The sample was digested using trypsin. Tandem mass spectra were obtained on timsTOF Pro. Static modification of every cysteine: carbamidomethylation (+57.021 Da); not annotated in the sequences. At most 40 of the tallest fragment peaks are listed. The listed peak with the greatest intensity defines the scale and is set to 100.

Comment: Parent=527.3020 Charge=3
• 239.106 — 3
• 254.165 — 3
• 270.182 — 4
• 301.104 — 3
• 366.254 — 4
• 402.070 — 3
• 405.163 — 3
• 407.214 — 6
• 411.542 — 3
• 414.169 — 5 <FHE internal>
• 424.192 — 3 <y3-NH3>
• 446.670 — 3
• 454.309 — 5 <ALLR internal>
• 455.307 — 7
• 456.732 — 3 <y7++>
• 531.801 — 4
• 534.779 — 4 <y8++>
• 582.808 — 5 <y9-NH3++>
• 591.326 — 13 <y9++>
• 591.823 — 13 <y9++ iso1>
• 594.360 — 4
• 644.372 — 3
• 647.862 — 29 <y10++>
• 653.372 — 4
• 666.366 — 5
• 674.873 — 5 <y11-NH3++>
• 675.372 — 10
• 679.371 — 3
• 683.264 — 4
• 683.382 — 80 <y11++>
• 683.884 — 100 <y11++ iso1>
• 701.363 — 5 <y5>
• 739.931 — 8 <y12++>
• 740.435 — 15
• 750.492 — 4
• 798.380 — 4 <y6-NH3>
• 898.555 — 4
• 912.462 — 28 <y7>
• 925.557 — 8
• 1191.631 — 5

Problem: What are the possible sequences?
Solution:
- TLALLRPNLFHER | high

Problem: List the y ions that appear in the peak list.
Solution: y5, y7, y8, y9, y10, y11 and y12.

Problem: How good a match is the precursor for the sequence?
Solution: By calculation the m/z is 527.3071, which means an error of -9.7 ppm.